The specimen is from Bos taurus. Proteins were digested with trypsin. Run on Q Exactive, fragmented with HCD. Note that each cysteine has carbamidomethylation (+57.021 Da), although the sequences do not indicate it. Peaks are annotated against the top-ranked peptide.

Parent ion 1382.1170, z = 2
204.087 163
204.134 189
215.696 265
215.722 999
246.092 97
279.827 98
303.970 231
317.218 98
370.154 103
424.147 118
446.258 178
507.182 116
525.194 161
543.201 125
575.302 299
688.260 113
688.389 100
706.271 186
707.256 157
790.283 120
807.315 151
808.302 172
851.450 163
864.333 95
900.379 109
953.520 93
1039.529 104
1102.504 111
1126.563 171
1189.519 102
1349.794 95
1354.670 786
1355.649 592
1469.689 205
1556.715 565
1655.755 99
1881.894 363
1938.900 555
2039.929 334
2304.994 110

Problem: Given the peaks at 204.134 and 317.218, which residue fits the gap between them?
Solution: Gap of 113.084 observed, consistent with residue mass 113.084 for leucine or isoleucine (L/I).

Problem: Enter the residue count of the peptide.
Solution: Residue count: 25.

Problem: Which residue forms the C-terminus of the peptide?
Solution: K, lysine.

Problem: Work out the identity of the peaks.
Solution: {"204.134": "y2", "317.218": "y3", "446.258": "y4", "543.201": "b5-H2O", "575.302": "y5", "688.389": "y6", "706.271": "b6-H2O", "707.256": "b6-NH3", "807.315": "b7-H2O", "808.302": "b7-NH3", "851.450": "y7", "864.333": "b8-H2O", "1039.529": "y9", "1126.563": "y10", "1354.670": "y12", "1469.689": "y13", "1556.715": "y14", "1881.894": "y17", "1938.900": "y18", "2039.929": "y19"}

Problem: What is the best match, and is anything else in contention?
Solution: {"EDNTTYTGPEVSDPMSSTYIEELGK": "firm"}